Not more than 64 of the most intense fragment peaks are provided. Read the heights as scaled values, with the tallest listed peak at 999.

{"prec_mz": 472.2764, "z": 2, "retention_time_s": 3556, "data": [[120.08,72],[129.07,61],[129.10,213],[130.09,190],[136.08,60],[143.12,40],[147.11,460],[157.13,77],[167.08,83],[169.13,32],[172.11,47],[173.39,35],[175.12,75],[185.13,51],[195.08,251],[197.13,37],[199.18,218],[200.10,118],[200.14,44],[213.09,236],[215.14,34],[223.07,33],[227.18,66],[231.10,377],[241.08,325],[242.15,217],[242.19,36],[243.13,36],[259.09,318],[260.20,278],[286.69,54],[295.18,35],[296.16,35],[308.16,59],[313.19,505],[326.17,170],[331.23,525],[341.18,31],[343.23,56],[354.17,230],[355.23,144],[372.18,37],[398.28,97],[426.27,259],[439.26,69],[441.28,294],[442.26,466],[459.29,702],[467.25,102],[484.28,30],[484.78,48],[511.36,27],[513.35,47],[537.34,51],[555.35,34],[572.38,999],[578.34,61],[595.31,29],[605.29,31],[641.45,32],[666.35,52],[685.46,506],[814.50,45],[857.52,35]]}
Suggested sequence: EEIIQAIK [almost certain, 99%]
Monoisotopic mass: 942.5386 Da
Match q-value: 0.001
Observed mass: 942.538 Da
Peaks accounted for: 147.11 [y1], 260.20 [y2], 331.23 [y3], 459.29 [y4], 572.38 [y5], 286.69 [y5 2+], 685.46 [y6], 343.23 [y6 2+], 814.50 [y7], 259.09 [b2], 372.18 [b3], 129.10 [y1-H2O], 130.09 [y1-NH3], 242.19 [y2-H2O], 441.28 [y4-H2O], 442.26 [y4-NH3], 555.35 [y5-NH3], 241.08 [b2-H2O], 354.17 [b3-H2O], 467.25 [b4-H2O], 595.31 [b5-H2O], 666.35 [b6-H2O], 231.10 [a2], 157.13 [int(AI-CO)], 172.11 [int(QA-CO)], 185.13 [int(AI)], 199.18 [int(II-CO)], 200.10 [int(QA)], 215.14 [int(EI-CO)], 227.18 [int(II)], 242.15 [int(IQ)], 243.13 [int(EI)], 313.19 [int(IQA)], 355.23 [int(IIQ)], 426.27 [int(IIQA)]

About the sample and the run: Recorded for this sample: organism: human gut microbiota; material: fecal microbes (stool). Protease for the digest: trypsin. Setup: Orbitrap Fusion, HCD.